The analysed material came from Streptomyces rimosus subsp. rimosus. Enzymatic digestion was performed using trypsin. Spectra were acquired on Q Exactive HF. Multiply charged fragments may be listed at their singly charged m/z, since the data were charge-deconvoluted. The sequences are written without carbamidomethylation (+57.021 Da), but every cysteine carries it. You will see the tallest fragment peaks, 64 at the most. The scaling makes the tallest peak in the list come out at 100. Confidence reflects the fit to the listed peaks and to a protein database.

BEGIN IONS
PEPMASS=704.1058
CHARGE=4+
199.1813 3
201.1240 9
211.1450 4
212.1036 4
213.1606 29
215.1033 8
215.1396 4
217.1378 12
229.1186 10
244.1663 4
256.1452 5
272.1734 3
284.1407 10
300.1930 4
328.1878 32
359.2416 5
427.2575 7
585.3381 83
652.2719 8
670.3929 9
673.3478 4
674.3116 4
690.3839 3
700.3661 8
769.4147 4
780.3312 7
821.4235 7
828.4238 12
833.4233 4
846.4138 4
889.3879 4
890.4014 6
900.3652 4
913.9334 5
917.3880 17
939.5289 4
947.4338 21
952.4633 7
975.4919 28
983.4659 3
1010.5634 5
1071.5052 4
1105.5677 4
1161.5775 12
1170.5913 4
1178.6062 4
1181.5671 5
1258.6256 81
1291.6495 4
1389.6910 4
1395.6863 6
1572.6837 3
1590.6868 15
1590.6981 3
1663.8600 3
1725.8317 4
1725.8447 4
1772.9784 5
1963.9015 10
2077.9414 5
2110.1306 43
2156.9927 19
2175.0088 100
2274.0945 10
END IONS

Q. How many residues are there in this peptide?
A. It has 24 residues.

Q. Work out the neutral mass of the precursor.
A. In daltons, 2812.394, from (m/z − 1.00728) × 4.

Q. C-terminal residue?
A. Arginine (R)

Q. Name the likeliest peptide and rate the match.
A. VIVDIVPNHTSDQHPWFQDPELAR (prob. 98%)

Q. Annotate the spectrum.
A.
m/z 2175.0088: y18
m/z 585.3381: y5
m/z 1258.6256: y10
m/z 328.1878: int. IVD
m/z 213.1606: b2
m/z 975.4919: y8
m/z 2156.9927: y18-H2O
m/z 828.4238: y7
m/z 1161.5775: y9
m/z 2274.0945: y19
m/z 284.1407: int. PW
m/z 1963.9015: y16
m/z 229.1186: int. DI
m/z 201.1240: int. DI-CO
m/z 652.2719: int. PNHTSD
m/z 215.1033: int. VD
m/z 700.3661: y6
m/z 427.2575: b4
m/z 1395.6863: y11
m/z 913.9334: y15++
m/z 256.1452: int. PW-CO
m/z 359.2416: y3
m/z 2077.9414: y17
m/z 212.1036: int. PN

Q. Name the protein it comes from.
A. Oligo-1,6-glucosidase (malL2, A0ABY3Z7R1), residues 113 to 136.

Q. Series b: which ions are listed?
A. b2 and b4.

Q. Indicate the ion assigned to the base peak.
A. The ion y18 accounts for m/z 2175.0088: the last 18 residues (PNHTSDQHPWFQDPELAR), charge 1+.

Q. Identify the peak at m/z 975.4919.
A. The peak at m/z 975.4919 is y8: the last 8 residues (FQDPELAR), charge 1+.